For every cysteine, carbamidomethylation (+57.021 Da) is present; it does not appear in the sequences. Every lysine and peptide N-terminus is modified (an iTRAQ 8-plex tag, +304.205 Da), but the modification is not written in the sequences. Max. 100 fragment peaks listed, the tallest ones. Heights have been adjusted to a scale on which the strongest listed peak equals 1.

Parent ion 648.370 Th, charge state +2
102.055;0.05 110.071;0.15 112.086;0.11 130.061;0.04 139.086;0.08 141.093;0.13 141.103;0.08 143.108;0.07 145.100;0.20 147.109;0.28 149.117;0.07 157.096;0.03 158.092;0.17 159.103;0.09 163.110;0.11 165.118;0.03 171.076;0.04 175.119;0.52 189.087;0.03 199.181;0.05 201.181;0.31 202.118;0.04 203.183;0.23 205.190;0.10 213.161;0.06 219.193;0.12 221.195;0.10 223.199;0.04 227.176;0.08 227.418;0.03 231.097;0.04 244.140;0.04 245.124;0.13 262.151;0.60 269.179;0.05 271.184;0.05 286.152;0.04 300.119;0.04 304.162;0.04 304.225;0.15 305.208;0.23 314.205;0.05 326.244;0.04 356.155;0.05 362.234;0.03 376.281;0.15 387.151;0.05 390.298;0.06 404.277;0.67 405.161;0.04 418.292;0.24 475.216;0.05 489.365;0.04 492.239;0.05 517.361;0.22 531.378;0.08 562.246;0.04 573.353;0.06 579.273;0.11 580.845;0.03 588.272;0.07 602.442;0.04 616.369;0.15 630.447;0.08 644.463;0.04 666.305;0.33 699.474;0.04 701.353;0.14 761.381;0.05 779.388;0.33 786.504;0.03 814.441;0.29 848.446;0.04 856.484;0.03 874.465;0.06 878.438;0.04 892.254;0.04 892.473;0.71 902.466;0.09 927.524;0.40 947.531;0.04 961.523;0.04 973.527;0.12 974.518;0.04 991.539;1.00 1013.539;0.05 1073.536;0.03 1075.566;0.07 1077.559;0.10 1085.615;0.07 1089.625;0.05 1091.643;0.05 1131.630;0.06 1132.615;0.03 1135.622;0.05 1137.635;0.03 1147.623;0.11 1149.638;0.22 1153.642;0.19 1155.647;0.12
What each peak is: 175.119 y(1) +R, 262.151 y(2) +S, 492.239 y(4) +TE, 579.273 y(5) +S, 666.305 y(6) +S, 779.388 y(7) +L, 892.473 y(8) +L, 404.277 b(1) +V, 517.361 b(2) +L, 630.447 b(3) +L, 158.092 y(1)-17, 244.140 y(2)-18, 245.124 y(2)-17, 475.216 y(4)-17, 562.246 y(5)-17, 761.381 y(7)-18, 874.465 y(8)-18, 699.474 b(4)-18, 786.504 b(5)-18, 376.281 a(1), 489.365 a(2), 314.205 int(LLS), 405.161 int(SSTE), 102.055 imm(E), 112.086 imm(R-17)
Match: VLLSSTESR
Conf.: 0.90
Molecular formula: C48[13C]7H98N15[15N]O19
Calculated mass: 1294.7399 Da
Bonds covered: 7 of 8
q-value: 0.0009
From protein: Protein phosphatase 1 regulatory subunit 21 (PPP1R21, A0A452F5P0)
Location: 583-591
Protein's organism: Capra hircus
Residues whose order the peaks leave open: T6-E7

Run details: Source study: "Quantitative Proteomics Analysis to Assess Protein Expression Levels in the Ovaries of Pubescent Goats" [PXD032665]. Sample species: Capra hircus. The sample: strain: Anhui white goat; material: ovary; itraq mix: prepubertal and pubertal ovaries. The peptides come from proteins digested with trypsin. Recorded on Q Exactive HF.